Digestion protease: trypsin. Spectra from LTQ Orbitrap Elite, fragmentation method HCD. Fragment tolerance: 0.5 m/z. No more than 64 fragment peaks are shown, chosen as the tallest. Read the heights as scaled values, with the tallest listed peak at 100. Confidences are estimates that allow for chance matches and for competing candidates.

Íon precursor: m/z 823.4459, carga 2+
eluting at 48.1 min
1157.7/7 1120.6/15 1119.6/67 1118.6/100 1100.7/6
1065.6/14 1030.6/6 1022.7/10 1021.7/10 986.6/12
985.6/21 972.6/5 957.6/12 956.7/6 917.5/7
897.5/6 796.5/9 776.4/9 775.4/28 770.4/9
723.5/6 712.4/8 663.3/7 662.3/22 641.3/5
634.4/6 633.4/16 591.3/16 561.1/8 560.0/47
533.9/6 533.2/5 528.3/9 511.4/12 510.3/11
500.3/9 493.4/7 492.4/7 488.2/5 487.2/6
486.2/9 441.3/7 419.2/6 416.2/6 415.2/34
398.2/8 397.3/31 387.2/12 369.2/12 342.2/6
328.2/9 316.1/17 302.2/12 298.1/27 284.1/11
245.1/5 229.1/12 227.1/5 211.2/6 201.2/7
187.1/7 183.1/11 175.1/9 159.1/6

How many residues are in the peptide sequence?
Length: 14 residues.

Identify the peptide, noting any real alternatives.
1. IDSVIPPQYPEFLK: confident

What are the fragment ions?
201.2: a2
211.2: b2-18
229.1: b2
298.1: b3-18
316.1: b3
387.2: a4
397.3: b4-18
415.2: b4
416.2: b4+i
500.3: a5
510.3: b5-18
511.4: y8^2
528.3: b5
560.0: y9^2
633.4: y5
634.4: y5+i
796.5: y6
1021.7: y8
1100.7: y9-18
1118.6: y9
1119.6: y9+i

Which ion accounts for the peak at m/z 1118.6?
At m/z 1118.6 the ion is y9, which denotes the last 9 residues (PPQYPEFLK), charge 1+.

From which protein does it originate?
Acyl-ACP thioesterase (Ccel_2461, B8I625, Ruminiclostridium cellulolyticum), residues 126 to 139.